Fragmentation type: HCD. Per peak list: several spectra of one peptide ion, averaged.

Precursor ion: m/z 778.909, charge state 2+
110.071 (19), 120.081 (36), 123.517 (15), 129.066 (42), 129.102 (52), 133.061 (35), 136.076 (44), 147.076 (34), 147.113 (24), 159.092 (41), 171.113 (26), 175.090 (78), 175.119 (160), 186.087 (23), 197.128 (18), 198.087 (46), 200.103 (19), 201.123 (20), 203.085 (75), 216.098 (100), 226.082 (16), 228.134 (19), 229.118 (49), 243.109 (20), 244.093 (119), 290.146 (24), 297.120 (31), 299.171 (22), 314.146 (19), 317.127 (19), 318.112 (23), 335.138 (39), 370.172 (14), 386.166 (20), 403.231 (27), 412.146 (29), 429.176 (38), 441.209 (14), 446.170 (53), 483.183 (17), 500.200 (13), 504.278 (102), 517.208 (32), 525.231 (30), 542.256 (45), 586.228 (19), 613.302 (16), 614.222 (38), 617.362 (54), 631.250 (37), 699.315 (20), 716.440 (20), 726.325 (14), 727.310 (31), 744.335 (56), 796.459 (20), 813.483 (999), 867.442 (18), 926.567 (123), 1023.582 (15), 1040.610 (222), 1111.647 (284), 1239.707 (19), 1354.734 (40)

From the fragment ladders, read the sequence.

With m/z 778.909 and charge 2+, the precursor has a neutral mass of 1555.803 Da.

Stepping through the y ions from the C-terminus, beginning from water plus a proton (19.018):
y1 175.119: +156.101 = R
y2 290.146: +115.027 = D
y3 403.231: +113.085 = L/I
y4 504.278: +101.047 = T
y5 617.362: +113.084 = L/I
y7 813.483: +196.121 = possibly P + V
y8 926.567: +113.084 = L/I
y9 1040.610: +114.043 = N
y10 1111.647: +71.037 = A
y11 1239.707: +128.060 = Q
y12 1354.734: +115.027 = a gap consistent with D
Whole peptide (MH+) minus the last y ion: 202.08 = possibly A + M, or C + V, or D + S, or T + T

b ions in order from the N-terminus, measured from a proton (1.007):
b2 203.085: +202.078 = possibly A + M, or C + V, or D + S, or T + T
b3 318.112: +115.027 = a gap consistent with D
b4 446.170: +128.058 = Q
b5 517.208: +71.038 = A
b6 631.250: +114.042 = N
b7 744.335: +113.085 = L/I

Combined: [gap 202.078][gap 115.027]QANL[gap 196.121]LTLDR. These steps give only the mass of each gap. L stands for leucine or isoleucine, which have the same mass.

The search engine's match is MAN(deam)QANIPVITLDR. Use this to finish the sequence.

202.078 = MA (calculated 202.078)
115.027 = N(deam) (calculated 115.027)
196.121 = PV (calculated 196.121)
Its calculated mass is 1555.803 Da, and the precursor gives 1555.803.

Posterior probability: 99%
Assigned peaks: 175.090 (a2); 175.119 (y1); 186.087 (AN internal); 197.128 (PV internal); 200.103 (QA internal); 201.123 (LD-CO internal); 203.085 (b2); 216.098 (N(deam)Q-CO internal); 228.134 (NI internal); 229.118 (LD internal); 244.093 (N(deam)Q internal); 290.146 (y2); 299.171 (ANI internal); 314.146 (QAN internal); 318.112 (b3); 386.166 (AN(deam)QA internal); 403.231 (y3); 429.176 (N(deam)QAN internal); 446.170 (b4); 504.278 (y4); 517.208 (b5); 614.222 (b6-NH3); 617.362 (y5); 631.250 (b6); 726.325 (b7-H2O); 727.310 (b7-NH3); 744.335 (b7); 796.459 (y7-NH3); 813.483 (y7); 926.567 (y8); 1023.582 (y9-NH3); 1040.610 (y9); 1111.647 (y10); 1239.707 (y11); 1354.734 (y12)